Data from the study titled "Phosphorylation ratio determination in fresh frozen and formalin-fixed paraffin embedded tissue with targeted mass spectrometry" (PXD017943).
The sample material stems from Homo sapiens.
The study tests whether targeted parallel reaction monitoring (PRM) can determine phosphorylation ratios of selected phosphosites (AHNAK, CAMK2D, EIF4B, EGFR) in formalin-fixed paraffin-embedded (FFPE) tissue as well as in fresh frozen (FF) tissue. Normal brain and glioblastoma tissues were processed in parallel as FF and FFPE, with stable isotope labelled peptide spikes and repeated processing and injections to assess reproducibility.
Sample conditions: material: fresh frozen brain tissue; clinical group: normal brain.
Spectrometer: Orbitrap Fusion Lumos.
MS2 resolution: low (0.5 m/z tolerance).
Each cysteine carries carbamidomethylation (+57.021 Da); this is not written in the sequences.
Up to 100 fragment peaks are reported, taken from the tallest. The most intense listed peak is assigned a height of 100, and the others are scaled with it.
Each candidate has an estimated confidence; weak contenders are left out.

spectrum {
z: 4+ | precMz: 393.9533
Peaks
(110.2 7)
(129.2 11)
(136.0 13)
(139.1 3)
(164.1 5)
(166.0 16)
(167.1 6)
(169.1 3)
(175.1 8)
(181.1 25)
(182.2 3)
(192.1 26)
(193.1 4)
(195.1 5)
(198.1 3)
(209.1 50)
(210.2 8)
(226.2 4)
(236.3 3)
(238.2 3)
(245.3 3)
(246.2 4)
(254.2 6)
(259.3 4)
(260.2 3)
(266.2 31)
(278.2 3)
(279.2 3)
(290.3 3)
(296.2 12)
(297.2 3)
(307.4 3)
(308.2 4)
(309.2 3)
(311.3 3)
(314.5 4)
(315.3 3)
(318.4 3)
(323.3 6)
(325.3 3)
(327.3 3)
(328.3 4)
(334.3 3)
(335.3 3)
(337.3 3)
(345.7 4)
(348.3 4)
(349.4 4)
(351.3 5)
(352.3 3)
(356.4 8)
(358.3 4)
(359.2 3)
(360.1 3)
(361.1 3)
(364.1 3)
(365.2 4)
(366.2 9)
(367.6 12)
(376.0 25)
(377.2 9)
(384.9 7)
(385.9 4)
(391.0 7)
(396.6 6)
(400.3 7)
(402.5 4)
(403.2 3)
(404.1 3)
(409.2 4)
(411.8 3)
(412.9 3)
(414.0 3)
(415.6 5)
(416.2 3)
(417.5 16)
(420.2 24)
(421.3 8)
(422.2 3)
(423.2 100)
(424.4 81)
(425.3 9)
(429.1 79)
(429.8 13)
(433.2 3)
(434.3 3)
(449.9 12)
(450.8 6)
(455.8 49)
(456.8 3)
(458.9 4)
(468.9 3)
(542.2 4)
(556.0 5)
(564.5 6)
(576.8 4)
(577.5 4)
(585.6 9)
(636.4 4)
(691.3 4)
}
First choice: AHPPRS[Phospho]PPPRPQR
Confidence: 0.99
Mods: phosphorylation on S6
Molecular formula: C65H106N25O19P
Calculated monoisotopic mass: 1571.7834 Da
Error: +0.4 ppm
Bonds covered: 4 of 12
Assigned peaks: 175.1 [y1 +R], 400.3 [y3 +PQ], 376.0 [y6^2 +PPR], 455.8 [y11^3], 209.1 [b2 +AH], 181.1 [a2], 423.2 [y10^3 or y11-H3PO4^3], 585.6 [y10-H3PO4^2 or y9^2]